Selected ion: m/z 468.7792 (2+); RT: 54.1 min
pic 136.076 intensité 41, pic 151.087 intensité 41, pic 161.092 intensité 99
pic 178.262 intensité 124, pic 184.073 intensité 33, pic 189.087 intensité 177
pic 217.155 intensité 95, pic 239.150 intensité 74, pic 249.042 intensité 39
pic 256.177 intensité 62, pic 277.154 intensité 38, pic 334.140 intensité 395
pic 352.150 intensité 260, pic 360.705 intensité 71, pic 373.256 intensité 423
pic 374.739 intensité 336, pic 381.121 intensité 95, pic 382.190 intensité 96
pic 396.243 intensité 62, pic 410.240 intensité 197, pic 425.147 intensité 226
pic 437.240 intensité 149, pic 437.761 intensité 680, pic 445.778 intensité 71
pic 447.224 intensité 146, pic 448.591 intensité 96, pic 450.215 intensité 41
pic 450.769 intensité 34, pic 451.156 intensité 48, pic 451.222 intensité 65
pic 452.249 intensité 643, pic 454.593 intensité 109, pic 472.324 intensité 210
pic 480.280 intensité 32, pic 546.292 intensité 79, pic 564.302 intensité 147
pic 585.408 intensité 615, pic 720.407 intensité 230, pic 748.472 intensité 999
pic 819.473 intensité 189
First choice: TSYLVRVV
P(correct): 99%
PTMs: none
Molecular formula: C43H73N11O12
Calculated mass: 935.5440 Da
Precursor error: -0.2 ppm
From protein: Neutrophil gelatinase-associated lipocalin (LCN2, P80188)
Position in protein: 124-131
Species: Homo sapiens
What each peak is: 136.076: immonium Y, 161.092: a2+, 189.087: b2+, 217.155: y2+, 256.177: internal-VR, 277.154: internal-YL, 334.140: b3-H2O+, 352.150: b3+, 360.705: b6++, 373.256: y3+, 374.739: y6++, 410.240: b7++, 447.224: b4-H2O+, 472.324: y4+, 546.292: b5-H2O+, 564.302: b5+, 585.408: y5+, 720.407: b6+, 748.472: y6+, 819.473: b7+

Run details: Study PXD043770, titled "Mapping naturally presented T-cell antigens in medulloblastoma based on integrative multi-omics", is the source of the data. The biological material was derived from Homo sapiens. The spectra come from peptides that were not subjected to protease digestion. The measurements used Orbitrap Fusion Lumos as the mass spectrometer and CID for fragmentation.